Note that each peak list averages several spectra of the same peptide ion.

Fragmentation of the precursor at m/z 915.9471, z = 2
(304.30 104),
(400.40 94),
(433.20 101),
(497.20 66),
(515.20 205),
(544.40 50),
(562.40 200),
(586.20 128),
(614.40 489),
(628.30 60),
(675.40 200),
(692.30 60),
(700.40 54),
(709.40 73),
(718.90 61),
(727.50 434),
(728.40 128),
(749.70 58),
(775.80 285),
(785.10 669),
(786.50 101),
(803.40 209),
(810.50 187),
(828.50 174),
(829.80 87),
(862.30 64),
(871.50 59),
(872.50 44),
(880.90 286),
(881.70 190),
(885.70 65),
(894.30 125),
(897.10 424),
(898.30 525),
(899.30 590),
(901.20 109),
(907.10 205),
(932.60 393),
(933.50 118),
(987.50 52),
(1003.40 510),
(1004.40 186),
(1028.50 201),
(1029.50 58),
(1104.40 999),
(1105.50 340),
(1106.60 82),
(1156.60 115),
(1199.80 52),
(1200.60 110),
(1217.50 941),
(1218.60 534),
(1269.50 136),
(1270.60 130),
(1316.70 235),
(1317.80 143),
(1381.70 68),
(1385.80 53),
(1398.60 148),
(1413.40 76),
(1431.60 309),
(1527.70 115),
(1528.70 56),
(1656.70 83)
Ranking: {"VYHDVLTAEQLEEER": 0.99}
Formula: C79H123N21O29; Matched intensity: 78%; Bonds covered: 13 of 14; Protein match: Actin-like protein arp5 (arp5, Q9Y7X8); Position in protein: 516-530; Taxon: Schizosaccharomyces pombe; Order taken from the database: V1-Y2
Marked peaks: [(1104.40, "y9+"), (1217.50, "y10+"), (785.10, "y13++"), (899.30, "b8+"), (1218.60, "y10+ isotope"), (1003.40, "y8+"), (614.40, "b5+"), (727.50, "b6+"), (932.60, "y7+"), (1105.50, "y9+ isotope"), (1431.60, "y12+"), (1316.70, "y11+"), (803.40, "y6+"), (907.10, "prec-H2O++"), (515.20, "b4+"), (1028.50, "b9+"), (562.40, "y4+"), (675.40, "y5+"), (810.50, "b7-H2O+"), (1004.40, "y8+ isotope"), (828.50, "b7+"), (1398.60, "b12+"), (1317.80, "y11+ isotope"), (1269.50, "b11+"), (1270.60, "b11+ isotope"), (728.40, "b6+ isotope"), (586.20, "a5+"), (933.50, "y7+ isotope"), (1527.70, "b13+"), (1156.60, "b10+"), (1200.60, "y10-NH3+"), (304.30, "y2+"), (786.50, "y6-NH3+"), (433.20, "y3+"), (400.40, "b3+"), (1656.70, "b14+"), (709.40, "b6-H2O+"), (1381.70, "b12-NH3+"), (497.20, "b4-H2O+"), (871.50, "a8+"), (1029.50, "b9+ isotope"), (1528.70, "b13+ isotope")]

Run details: Sample species: Schizosaccharomyces pombe. Fragmentation was done with CID. Fragments were measured at unit resolution, so match them within 0.5 m/z.